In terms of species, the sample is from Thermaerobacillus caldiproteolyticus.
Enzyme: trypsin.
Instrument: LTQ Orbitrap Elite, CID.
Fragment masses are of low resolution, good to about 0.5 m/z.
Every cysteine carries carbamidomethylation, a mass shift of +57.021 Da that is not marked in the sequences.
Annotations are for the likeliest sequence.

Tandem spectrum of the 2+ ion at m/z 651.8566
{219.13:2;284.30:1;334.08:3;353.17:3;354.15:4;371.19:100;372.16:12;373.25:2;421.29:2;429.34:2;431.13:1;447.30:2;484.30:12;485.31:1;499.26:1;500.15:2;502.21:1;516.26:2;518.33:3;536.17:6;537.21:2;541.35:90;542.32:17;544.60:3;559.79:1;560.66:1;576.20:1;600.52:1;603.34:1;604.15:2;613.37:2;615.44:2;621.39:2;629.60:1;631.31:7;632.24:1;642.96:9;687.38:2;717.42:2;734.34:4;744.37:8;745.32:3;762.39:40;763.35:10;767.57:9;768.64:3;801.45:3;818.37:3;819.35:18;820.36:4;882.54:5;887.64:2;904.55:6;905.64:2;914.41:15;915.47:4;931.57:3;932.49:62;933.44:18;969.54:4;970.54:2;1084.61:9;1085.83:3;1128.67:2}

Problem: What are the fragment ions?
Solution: 371.19 is y3 +PVR; 484.30 is y4 +I; 541.35 is y5 +G; 767.57 is y7 +LI; 882.54 is y8 +D; 969.54 is y9 +S; 1084.61 is y10 +D; 334.08 is b3 +FAD; 421.29 is b4 +S; 536.17 is b5 +D; 762.39 is b7 +LI; 819.35 is b8 +G; 932.49 is b9 +I; 353.17 is y3-H2O; 354.15 is y3-NH3; 518.33 is b5-H2O; 631.31 is b6-H2O; 744.37 is b7-H2O; 801.45 is b8-H2O; 914.41 is b9-H2O; 734.34 is a7; 904.55 is a9; 642.96 is parent-H2O 2+; 372.16 is y3 isotope; 485.31 is y4 isotope; 537.21 is b5 isotope; 542.32 is y5 isotope; 632.24 is b6-H2O isotope; 745.32 is b7-H2O isotope; 763.35 is b7 isotope; 768.64 is y7 isotope; 820.36 is b8 isotope; 933.44 is b9 isotope; 970.54 is y9 isotope

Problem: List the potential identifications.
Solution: FADSDLIGIPVR, probability 99%